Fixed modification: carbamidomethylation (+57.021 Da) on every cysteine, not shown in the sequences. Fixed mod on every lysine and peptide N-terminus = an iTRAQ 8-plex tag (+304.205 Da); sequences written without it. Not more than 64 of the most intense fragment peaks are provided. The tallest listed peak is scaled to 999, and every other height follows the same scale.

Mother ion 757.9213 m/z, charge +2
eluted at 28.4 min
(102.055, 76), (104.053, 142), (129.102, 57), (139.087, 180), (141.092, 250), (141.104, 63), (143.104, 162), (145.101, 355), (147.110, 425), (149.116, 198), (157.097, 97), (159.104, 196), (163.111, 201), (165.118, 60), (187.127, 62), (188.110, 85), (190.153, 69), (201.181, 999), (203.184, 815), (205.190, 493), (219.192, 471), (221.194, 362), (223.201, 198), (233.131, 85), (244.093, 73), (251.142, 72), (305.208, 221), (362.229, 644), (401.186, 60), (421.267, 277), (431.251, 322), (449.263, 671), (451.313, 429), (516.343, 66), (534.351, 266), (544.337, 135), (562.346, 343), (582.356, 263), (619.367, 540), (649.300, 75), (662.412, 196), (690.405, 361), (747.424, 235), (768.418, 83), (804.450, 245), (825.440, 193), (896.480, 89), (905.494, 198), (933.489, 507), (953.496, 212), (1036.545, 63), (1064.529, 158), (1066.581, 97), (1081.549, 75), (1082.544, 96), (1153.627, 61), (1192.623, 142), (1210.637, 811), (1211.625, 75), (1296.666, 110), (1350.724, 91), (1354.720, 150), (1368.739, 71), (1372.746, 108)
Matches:
- GSLGAGGEMK (0.99)
Elemental formula: C50[13C]14H111N17[15N]2O20S
Monoisotopic mass: 1513.8384 Da
Precursor error: -6.8 ppm
Bond coverage: 9 of 9
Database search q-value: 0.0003
From protein: AHNAK nucleoprotein (AHNAK, A0A452EQJ4)
Position in protein: 5001-5010
Protein's organism: Capra hircus
Stretches of unproven order: none
Assignments: 449.263 [b2], 362.229 [b1], 619.367 [b4], 933.489 [b8], 451.313 [y1], 690.405 [b5], 562.346 [b3], 431.251 [b2-H2O], 421.267 [a2], 534.351 [a3], 582.356 [y2], 804.450 [b7], 747.424 [b6], 305.208 [intact tag], 953.496 [y7], 905.494 [a8], 662.412 [a5], 825.440 [y5], 1064.529 [b9], 104.053 [immonium M], 544.337 [b3-H2O], 1066.581 [y8], 896.480 [y6], 768.418 [y4], 102.055 [immonium E], 244.093 [internal GGE]

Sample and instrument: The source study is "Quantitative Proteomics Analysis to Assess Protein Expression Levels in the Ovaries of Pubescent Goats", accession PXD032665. The sample analysed here came from Capra hircus. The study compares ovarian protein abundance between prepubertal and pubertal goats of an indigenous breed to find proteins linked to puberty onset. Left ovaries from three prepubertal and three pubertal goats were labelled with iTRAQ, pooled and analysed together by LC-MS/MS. Recorded for this sample: strain: Anhui white goat; material: ovary; itraq mix: prepubertal and pubertal ovaries. Proteolysis was carried out with trypsin. Spectra from Q Exactive HF.